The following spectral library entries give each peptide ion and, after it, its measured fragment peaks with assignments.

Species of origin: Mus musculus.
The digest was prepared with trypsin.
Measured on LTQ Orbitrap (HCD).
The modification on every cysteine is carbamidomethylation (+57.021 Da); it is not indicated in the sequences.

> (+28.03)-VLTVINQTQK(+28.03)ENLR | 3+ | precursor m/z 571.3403
m/z:142.12 height:47
m/z:148.10 height:45
m/z:158.09 height:42 id:y1-NH3
m/z:173.13 height:122 id:int(TV-CO)
m/z:175.12 height:256 id:y1
m/z:185.16 height:81
m/z:187.14 height:125 id:int(LT-CO)
m/z:197.13 height:296 id:int(LT-H2O)
m/z:201.12 height:117 id:int(TV)
m/z:215.14 height:275 id:int(LT)
m/z:243.11 height:47 id:int(NQ)
m/z:296.20 height:545 id:int(LTV-H2O)
m/z:314.21 height:106 id:int(LTV)
m/z:402.25 height:179 id:y3
m/z:514.29 height:60
m/z:522.80 height:48 id:y8^2
m/z:528.28 height:42 id:int(QK(+28.03)EN)
m/z:531.29 height:113 id:y4
m/z:552.33 height:50
m/z:562.80 height:66
m/z:579.81 height:170 id:y9^2
m/z:580.32 height:175 id:y9^2 iso1
m/z:608.35 height:46
m/z:628.34 height:84
m/z:636.36 height:251 id:y10^2
m/z:642.34 height:44
m/z:685.89 height:249 id:y11^2
m/z:687.41 height:142 id:y5
m/z:727.91 height:80 id:y12-NH3^2
m/z:736.41 height:254 id:y12^2
m/z:736.92 height:288 id:y12^2 iso1
m/z:742.40 height:55
m/z:783.96 height:74 id:y13-H2O^2
m/z:784.45 height:168 id:y13-NH3^2
m/z:784.95 height:210 id:y13-NH3^2 iso1
m/z:792.96 height:638 id:y13^2
m/z:793.46 height:999 id:y13^2 iso1
m/z:798.44 height:82 id:y6-NH3
m/z:815.47 height:141 id:y6
m/z:871.44 height:60
m/z:899.50 height:63 id:y7-NH3
m/z:916.52 height:287 id:y7
m/z:967.50 height:41
m/z:984.51 height:75
m/z:1026.42 height:67
m/z:1027.58 height:47
m/z:1028.55 height:51
m/z:1044.58 height:208 id:y8
m/z:1054.60 height:48
m/z:1098.59 height:45
m/z:1124.58 height:42
m/z:1141.60 height:157 id:y9-NH3
m/z:1142.60 height:162 id:y9-NH3 iso1
m/z:1158.62 height:618 id:y9
m/z:1169.60 height:58
m/z:1170.59 height:70
m/z:1254.69 height:91 id:y10-NH3
m/z:1271.71 height:289 id:y10
m/z:1272.70 height:304 id:y10 iso1
m/z:1282.68 height:48
m/z:1283.68 height:58
m/z:1354.75 height:43
m/z:1370.77 height:76 id:y11
m/z:1371.77 height:91 id:y11 iso1
Confidence in the match: high

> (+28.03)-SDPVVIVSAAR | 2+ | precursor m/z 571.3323
m/z:110.07 height:38
m/z:114.13 height:27
m/z:116.14 height:75
m/z:120.08 height:35
m/z:126.05 height:31
m/z:136.08 height:34
m/z:146.06 height:216
m/z:148.10 height:34
m/z:158.09 height:62 id:y1-NH3
m/z:169.13 height:144 id:int(PV-CO)
m/z:174.06 height:145
m/z:175.12 height:224 id:y1
m/z:197.13 height:168 id:int(PV)
m/z:203.10 height:229 id:a2
m/z:213.16 height:29 id:int(VI)
m/z:226.08 height:115
m/z:231.10 height:213 id:b2
m/z:244.09 height:72
m/z:245.13 height:68
m/z:255.10 height:33
m/z:262.12 height:29
m/z:262.15 height:786
m/z:295.10 height:32
m/z:296.20 height:110 id:int(PVV)
m/z:303.10 height:57
m/z:312.16 height:51 id:int(DPV)
m/z:313.11 height:40
m/z:328.15 height:80 id:b3
m/z:377.18 height:48
m/z:385.12 height:43
m/z:395.14 height:28
m/z:399.22 height:41 id:a4
m/z:404.23 height:62 id:y4
m/z:404.28 height:27
m/z:409.28 height:54 id:int(PVVI)
m/z:411.22 height:39 id:int(DPVV)
m/z:417.18 height:41
m/z:427.22 height:84 id:b4
m/z:434.20 height:302
m/z:503.30 height:117 id:y5
m/z:526.28 height:30 id:b5
m/z:547.28 height:175
m/z:551.83 height:69
m/z:552.32 height:60
m/z:616.38 height:260 id:y6
m/z:715.45 height:406 id:y7
m/z:724.32 height:93
m/z:725.33 height:124
m/z:731.38 height:28
m/z:814.52 height:110 id:y8
m/z:821.35 height:29
m/z:822.36 height:30
m/z:838.37 height:72
m/z:839.37 height:115
m/z:840.37 height:32
m/z:911.57 height:999 id:y9
m/z:916.51 height:30
m/z:950.40 height:38
m/z:951.39 height:43
m/z:959.51 height:62
m/z:960.53 height:30
m/z:967.42 height:60
m/z:968.42 height:74
m/z:1026.59 height:520 id:y10
Confidence in the match: high